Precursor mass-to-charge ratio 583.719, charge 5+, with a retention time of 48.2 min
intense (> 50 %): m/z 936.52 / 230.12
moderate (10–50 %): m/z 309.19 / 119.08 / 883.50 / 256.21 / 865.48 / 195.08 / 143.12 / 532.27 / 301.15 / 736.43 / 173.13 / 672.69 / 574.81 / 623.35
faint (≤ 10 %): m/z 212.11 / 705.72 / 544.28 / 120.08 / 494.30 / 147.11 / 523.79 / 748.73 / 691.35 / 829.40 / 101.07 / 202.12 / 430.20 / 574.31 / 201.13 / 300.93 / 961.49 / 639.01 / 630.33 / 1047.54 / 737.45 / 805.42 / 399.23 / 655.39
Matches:
#1 SLQATGLEVTAIRDVTPVPHN[Deamidated]GC[Carbamidomethyl]RPPK, medium, 80%
Precursor neutral mass: 2913.559 Da
Peak labels:
  147.11 y1
  829.40 y7
  532.27 y9 2+
  630.33 y11 2+
  639.01 y17 3+
  672.69 y18 3+
  705.72 y19 3+
  748.73 y20 3+
  201.13 b2
  173.13 a2
  101.07 immonium Q

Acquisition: Proteolysis was carried out with trypsin. The peptide ions were fragmented by HCD; the mass spectrometer was Q Exactive HF-X.